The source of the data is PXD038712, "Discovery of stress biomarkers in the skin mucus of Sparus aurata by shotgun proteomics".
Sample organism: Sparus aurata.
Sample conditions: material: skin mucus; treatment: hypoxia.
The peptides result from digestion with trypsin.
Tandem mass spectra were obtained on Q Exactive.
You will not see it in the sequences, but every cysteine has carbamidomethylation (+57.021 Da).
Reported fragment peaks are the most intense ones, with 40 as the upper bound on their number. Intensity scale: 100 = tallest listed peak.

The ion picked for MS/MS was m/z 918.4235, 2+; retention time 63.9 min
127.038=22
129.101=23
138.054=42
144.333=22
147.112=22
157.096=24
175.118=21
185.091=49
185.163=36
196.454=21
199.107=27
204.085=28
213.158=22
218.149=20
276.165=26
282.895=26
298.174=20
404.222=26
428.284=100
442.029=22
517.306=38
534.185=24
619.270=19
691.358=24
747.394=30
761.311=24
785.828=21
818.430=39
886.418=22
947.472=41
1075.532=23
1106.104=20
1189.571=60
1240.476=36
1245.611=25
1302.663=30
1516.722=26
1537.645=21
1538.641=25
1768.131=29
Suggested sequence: SPSM[Oxidation]DLNQEATELQTR
Probability: 0.99
Alternative assignments: nothing close
Calculated monoisotopic mass: 1834.8367 Da
Precursor error: -2.3 ppm
Share of listed intensity explained: 40%
Bonds covered: 11 of 15
Organism: Sparus aurata
Precursor neutral mass: 1834.832 Da
Order not shown by the fragments: S1-P2, S3-D5, T11-E12
Fragment ions: y1+ (175.118), y2+ (276.165), y3+ (404.222), y4+ (517.306), y6+ (747.394), y7+ (818.430), y8+ (947.472), y9+ (1075.532), y10+ (1189.571), y11+ (1302.663), b2+ (185.091), b5+ (534.185), b7+ (761.311), a2+ (157.096), precursor-CH4SO++ (886.418)